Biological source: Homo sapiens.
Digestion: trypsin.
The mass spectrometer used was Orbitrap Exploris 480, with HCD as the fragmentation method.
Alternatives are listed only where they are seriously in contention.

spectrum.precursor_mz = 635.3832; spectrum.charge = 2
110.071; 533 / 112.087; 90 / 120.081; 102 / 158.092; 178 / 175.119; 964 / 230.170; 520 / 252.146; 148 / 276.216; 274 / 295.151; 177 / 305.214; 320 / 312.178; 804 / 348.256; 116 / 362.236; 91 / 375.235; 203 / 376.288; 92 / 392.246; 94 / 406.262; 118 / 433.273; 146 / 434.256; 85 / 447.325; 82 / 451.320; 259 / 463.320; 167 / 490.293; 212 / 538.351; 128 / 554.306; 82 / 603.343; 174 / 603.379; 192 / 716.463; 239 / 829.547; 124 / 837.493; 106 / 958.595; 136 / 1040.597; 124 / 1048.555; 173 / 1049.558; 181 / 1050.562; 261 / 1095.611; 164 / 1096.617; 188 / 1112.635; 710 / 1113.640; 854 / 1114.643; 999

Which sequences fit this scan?
(tmtpro)-QGILLEHR
How sure: high

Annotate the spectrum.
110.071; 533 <H immonium> / 112.087; 90 <R-NH3 immonium> / 120.081; 102 <n/a> / 158.092; 178 <y1-NH3> / 175.119; 964 <y1> / 230.170; 520 <n/a> / 252.146; 148 <n/a> / 276.216; 274 <n/a> / 295.151; 177 <y2-NH3> / 305.214; 320 <tag ion> / 312.178; 804 <y2> / 348.256; 116 <n/a> / 362.236; 91 <n/a> / 375.235; 203 <n/a> / 376.288; 92 <n/a> / 392.246; 94 <n/a> / 406.262; 118 <n/a> / 433.273; 146 <b1> / 434.256; 85 <n/a> / 447.325; 82 <n/a> / 451.320; 259 <n/a> / 463.320; 167 <n/a> / 490.293; 212 <b2> / 538.351; 128 <n/a> / 554.306; 82 <y4> / 603.343; 174 <n/a> / 603.379; 192 <b3> / 716.463; 239 <b4> / 829.547; 124 <b5> / 837.493; 106 <y7> / 958.595; 136 <b6> / 1040.597; 124 <n/a> / 1048.555; 173 <n/a> / 1049.558; 181 <n/a> / 1050.562; 261 <n/a> / 1095.611; 164 <n/a> / 1096.617; 188 <n/a> / 1112.635; 710 <n/a> / 1113.640; 854 <n/a> / 1114.643; 999 <n/a>

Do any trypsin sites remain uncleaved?
No.

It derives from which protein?
Peroxiredoxin-like 2A (PRXL2A, Q9BRX8), residues 192 to 199.

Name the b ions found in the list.
b1, b2, b3, b4, b5 and b6.